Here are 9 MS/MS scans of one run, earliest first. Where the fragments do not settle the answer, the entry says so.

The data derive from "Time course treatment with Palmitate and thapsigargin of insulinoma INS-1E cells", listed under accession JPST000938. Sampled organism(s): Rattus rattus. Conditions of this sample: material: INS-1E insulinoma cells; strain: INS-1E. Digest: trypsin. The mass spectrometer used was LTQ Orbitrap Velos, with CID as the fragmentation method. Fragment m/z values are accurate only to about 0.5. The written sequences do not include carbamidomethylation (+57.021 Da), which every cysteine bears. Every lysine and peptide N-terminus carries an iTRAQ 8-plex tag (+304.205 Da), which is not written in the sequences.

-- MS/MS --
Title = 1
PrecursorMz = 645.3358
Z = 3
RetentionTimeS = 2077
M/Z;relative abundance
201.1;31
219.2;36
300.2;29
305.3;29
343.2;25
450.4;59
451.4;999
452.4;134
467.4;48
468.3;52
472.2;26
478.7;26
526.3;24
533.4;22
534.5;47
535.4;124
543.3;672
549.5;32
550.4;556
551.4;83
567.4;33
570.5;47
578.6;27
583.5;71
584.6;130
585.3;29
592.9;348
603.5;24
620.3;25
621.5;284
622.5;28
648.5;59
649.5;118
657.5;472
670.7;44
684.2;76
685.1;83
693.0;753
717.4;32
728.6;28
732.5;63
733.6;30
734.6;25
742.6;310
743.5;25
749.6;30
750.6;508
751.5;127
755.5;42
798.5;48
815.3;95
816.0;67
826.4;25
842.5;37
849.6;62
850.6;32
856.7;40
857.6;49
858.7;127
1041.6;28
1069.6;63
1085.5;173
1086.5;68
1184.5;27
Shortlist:
* M(diox)DSTANEVEAVK: 0.85
* something unlisted: 0.15
Backbone bonds with an ion: 7 of 11
Peaks accounted for:
y1 451.4
y2 550.4
y3 621.5
y4 750.6
y5 849.6
b1 468.3
b5 842.5
b7 1085.5
b7^2 543.3
b8 1184.5
b8^2 592.9
b9^2 657.5
b10^2 693.0
b11^2 742.6
y3-18 603.5
y4-18 732.5
y1+i 452.4
y2+i 551.4
y3+i 622.5
y4-18+i 733.6
y4+i 751.5
y5+i 850.6
b7+i 1086.5

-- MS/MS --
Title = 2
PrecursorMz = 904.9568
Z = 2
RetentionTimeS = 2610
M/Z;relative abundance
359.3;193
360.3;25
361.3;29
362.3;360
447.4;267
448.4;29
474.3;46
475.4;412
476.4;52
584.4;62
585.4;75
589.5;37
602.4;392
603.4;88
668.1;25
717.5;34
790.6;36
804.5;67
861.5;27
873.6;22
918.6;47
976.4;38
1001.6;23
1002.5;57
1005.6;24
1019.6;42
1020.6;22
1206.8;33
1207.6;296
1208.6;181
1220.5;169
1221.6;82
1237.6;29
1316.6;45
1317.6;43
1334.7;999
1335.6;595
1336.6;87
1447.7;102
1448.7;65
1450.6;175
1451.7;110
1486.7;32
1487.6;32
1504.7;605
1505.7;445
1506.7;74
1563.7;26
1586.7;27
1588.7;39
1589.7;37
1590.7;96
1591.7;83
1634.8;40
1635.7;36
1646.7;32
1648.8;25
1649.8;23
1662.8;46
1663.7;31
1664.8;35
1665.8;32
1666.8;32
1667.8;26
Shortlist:
* GLPW(diox)QSSDQDIAR: 0.90
Backbone bonds with an ion: 12 of 12
Peaks accounted for:
y4 474.3
y5 602.4
y6 717.5
y7 804.5
y9 1019.6
y10 1237.6
y11 1334.7
y11^2 668.1
y12 1447.7
b1 362.3
b2 475.4
b4 790.6
b5 918.6
b6 1005.6
b8 1207.6
b10 1450.6
b11 1563.7
b12 1634.8
y5-18 584.4
y5-17 585.4
y8-18 873.6
y9-18 1001.6
y9-17 1002.5
y10-17 1220.5
y11-18 1316.6
a2 447.4
y3 or y6^2 359.3
b2+i 476.4
y5+i 603.4
y9+i 1020.6
b8+i 1208.6
y10-17+i 1221.6
y12+i 1448.7
b10+i 1451.7
b12+i 1635.7

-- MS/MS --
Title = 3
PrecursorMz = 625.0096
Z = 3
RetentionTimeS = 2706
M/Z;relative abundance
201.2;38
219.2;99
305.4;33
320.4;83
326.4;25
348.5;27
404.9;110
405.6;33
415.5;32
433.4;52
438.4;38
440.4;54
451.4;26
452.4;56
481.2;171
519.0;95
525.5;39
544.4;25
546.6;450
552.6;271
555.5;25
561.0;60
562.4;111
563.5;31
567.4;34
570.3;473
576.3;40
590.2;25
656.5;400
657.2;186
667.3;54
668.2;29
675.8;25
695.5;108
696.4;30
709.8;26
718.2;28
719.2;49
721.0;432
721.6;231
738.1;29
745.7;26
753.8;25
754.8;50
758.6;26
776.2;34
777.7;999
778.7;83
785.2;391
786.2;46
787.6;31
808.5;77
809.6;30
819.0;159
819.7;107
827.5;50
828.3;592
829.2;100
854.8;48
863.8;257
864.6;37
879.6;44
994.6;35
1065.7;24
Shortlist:
* M(ox)DQLAKELTAE: 0.99
Backbone bonds with an ion: 10 of 10
Peaks accounted for:
y2 219.2
y3 320.4
y4 433.4
y5 562.4
y6 994.6
y7 1065.7
b1 452.4
b2 567.4
b3 695.5
b4 808.5
b4^2 404.9
b5 879.6
b5^2 440.4
b6^2 656.5
b7^2 721.0
b8^2 777.7
b9^2 828.3
b10^2 863.8
y2-18 201.2
b9-18^2 819.0
y5+i 563.5
b3+i 696.4
b4+i 809.6

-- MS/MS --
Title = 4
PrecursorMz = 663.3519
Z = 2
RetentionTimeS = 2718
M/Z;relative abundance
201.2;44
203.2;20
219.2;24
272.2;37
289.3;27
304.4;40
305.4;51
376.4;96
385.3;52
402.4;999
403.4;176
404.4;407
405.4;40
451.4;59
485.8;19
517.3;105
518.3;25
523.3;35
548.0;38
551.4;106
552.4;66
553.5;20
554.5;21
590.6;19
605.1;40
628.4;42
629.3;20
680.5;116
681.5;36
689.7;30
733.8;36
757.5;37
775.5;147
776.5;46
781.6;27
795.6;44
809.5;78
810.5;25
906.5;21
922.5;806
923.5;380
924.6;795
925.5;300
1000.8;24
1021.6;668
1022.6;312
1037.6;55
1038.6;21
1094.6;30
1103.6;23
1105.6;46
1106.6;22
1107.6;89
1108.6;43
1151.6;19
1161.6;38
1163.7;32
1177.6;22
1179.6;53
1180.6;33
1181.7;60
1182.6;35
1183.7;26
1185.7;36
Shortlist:
* VFEEDIGGR: 0.99
Backbone bonds with an ion: 8 of 8
Peaks accounted for:
y3 289.3
y4 402.4
y5 517.3
y7 775.5
y8 922.5
b1 404.4
b2 551.4
b3 680.5
b4 809.5
b5 924.6
b6 1037.6
b7 1094.6
b8 1151.6
y3-17 272.2
y4-17 385.3
y6-18 628.4
y7-18 757.5
b5-18 906.5
a1 376.4
a2 523.3
y4+i 403.4
b1+i 405.4
y5+i 518.3
b3+i 681.5
y7+i 776.5
b4+i 810.5
y8+i 923.5
b5+i 925.5
b6+i 1038.6

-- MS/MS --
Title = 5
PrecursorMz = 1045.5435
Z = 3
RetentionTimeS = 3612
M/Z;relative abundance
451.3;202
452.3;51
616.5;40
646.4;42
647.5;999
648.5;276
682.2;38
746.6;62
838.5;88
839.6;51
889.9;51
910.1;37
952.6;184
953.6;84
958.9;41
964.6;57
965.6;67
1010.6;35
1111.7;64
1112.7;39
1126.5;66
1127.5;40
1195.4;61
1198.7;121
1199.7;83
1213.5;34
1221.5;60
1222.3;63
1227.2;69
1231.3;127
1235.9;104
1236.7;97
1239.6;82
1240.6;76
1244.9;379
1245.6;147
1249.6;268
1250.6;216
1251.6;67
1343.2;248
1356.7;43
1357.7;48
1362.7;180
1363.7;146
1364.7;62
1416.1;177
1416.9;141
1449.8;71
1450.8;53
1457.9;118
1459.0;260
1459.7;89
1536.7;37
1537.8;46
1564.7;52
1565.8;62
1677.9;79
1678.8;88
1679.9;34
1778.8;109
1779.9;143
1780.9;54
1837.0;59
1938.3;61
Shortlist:
* QFEENPSIISDLTGTSM(ox)W(diox)VPVK: 0.90
Backbone bonds with an ion: 15 of 21
Peaks accounted for:
y1 451.3
y3 647.5
y4 746.6
y5 964.6
y6 1111.7
y7 1198.7
y9 1356.7
y10 1457.9
y19^2 1213.5
b4 838.5
b5 952.6
b8 1249.6
b9 1362.7
b10 1449.8
b11 1564.7
b12 1677.9
b13 1778.8
b13^2 889.9
b19^2 1244.9
y1+i 452.3
y3+i 648.5
b5+i 953.6
y6+i 1112.7
y7+i 1199.7
b8+i 1250.6
b9+i 1363.7
b10+i 1450.8
b11+i 1565.8
b12+i 1678.8
b13+i 1779.9

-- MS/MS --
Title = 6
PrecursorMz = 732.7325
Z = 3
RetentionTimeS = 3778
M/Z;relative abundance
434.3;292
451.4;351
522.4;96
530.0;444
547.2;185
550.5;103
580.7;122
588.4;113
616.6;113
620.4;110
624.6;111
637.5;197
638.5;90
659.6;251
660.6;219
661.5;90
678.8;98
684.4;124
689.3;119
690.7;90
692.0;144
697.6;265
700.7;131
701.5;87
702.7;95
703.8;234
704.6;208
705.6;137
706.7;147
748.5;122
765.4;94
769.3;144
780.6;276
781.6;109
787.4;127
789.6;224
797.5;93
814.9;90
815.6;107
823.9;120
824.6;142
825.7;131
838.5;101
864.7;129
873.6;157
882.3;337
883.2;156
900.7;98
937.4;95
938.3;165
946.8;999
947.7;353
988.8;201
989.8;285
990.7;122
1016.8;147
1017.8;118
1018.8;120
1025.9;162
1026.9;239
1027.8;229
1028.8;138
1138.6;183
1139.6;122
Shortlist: no confident match

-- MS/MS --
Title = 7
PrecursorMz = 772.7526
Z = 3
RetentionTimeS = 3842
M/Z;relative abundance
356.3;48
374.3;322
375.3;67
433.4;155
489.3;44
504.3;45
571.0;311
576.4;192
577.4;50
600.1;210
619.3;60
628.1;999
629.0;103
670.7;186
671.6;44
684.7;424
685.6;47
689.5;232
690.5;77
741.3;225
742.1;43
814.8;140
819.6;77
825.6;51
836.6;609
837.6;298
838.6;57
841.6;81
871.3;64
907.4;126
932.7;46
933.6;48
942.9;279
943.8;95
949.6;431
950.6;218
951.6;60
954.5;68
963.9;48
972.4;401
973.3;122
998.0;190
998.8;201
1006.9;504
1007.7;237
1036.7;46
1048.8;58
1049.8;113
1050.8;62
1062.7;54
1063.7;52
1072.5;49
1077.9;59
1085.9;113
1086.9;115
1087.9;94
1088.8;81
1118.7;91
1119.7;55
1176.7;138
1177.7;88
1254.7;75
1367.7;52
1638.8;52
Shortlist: none found

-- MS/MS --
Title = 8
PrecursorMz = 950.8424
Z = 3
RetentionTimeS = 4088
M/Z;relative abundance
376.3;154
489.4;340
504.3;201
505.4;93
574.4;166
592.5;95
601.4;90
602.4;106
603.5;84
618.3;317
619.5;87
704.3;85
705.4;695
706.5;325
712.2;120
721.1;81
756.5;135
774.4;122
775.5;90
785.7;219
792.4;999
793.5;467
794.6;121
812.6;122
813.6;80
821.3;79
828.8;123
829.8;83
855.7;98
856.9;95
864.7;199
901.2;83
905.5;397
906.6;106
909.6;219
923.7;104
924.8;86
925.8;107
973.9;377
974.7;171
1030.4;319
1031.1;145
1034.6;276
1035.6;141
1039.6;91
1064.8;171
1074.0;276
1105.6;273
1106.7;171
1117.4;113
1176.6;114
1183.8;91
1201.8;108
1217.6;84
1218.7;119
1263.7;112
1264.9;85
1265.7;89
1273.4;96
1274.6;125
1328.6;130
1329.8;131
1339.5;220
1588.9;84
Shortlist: unidentified

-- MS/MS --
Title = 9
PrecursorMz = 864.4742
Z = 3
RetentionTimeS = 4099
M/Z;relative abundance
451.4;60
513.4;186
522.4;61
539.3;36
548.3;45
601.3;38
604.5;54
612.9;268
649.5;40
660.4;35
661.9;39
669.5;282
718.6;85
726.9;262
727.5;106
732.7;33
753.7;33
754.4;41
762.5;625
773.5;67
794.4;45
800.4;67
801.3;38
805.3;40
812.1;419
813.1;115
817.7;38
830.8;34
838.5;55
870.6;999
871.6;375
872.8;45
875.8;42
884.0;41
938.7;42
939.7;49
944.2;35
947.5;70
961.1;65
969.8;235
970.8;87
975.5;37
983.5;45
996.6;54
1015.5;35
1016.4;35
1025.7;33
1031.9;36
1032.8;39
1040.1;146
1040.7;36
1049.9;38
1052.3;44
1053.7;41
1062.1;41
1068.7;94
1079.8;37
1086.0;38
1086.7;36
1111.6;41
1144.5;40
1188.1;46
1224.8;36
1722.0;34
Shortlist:
* SGIM(diox)EEQLLDAVVPFLPLQR: 0.40
* something unlisted: 0.60
Peaks accounted for:
y4 513.4
y6 773.5
y7 870.6
y8 969.8
y9 1068.7
b6 983.5
b7 1111.6
b8 1224.8
b8^2 612.9
b9^2 669.5
b10^2 726.9
b11^2 762.5
b12^2 812.1
b13 1722.0
b16^2 1040.1
y7+i 871.6
y8+i 970.8